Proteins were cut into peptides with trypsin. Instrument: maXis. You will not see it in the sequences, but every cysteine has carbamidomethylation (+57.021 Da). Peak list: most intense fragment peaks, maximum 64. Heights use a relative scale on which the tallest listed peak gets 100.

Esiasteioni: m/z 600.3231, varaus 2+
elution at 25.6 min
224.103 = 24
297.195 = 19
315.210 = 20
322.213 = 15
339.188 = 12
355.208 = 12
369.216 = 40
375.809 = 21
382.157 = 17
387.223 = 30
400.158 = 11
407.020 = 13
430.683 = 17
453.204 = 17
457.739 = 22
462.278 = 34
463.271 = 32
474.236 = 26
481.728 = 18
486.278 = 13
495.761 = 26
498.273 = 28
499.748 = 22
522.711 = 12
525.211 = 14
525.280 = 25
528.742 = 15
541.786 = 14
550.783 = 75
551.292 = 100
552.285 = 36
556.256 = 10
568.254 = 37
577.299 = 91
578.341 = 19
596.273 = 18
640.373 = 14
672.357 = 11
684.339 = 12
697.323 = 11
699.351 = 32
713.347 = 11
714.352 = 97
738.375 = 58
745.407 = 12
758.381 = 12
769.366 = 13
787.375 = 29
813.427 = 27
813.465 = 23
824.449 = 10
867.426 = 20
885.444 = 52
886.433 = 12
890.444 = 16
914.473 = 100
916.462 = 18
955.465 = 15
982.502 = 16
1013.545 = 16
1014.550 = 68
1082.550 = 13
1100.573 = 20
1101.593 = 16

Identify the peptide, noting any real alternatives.
VSVTVHDFPAK - 99%

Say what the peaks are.
b4-18 369.22
b4 387.22
y8(2+) 457.74
y4 462.28
y9-18(2+) 498.27
y10-18(2+) 541.79
y10(2+) 550.78
y5 577.30
y6-17 697.32
y6 714.35
b7 738.38
y7 813.43
b8-18 867.43
b8 885.44
y8 914.47
b9 982.50
y9 1013.55
y10-18 1082.55
y10 1100.57